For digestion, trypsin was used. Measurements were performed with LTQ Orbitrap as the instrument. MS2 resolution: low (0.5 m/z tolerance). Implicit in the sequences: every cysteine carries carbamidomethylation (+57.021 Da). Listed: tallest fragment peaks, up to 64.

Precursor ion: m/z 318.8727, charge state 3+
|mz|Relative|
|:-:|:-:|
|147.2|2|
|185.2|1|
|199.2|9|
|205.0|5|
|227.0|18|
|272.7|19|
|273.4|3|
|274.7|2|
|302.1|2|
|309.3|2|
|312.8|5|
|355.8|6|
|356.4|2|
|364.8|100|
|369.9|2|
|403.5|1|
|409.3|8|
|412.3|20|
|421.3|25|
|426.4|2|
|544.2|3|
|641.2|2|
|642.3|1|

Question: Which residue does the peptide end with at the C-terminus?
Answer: That is lysine (K).

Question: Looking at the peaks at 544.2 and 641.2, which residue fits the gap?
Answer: The gap amounts to 97.0; the matching residue is proline (P) at residue mass 97.1.

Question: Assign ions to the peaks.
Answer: {"y4": 544.2, "y4^2+": 272.7, "y5 +P": 641.2, "y6^2+ +S": 364.8, "y7^2+ +L": 421.3, "b2 +LL": 227.0, "b5^2+ +SPH": 274.7, "y6-H2O^2+": 355.8, "y7-H2O^2+": 412.3, "a2": 199.2, "y5 M+1": 642.3}

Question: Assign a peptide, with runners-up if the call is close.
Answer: LLSPHFIK [very strong, 99%]

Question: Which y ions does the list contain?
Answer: y4, y5, y6 and y7.

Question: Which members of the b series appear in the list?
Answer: b2 and b5.

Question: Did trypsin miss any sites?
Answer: The peptide contains none.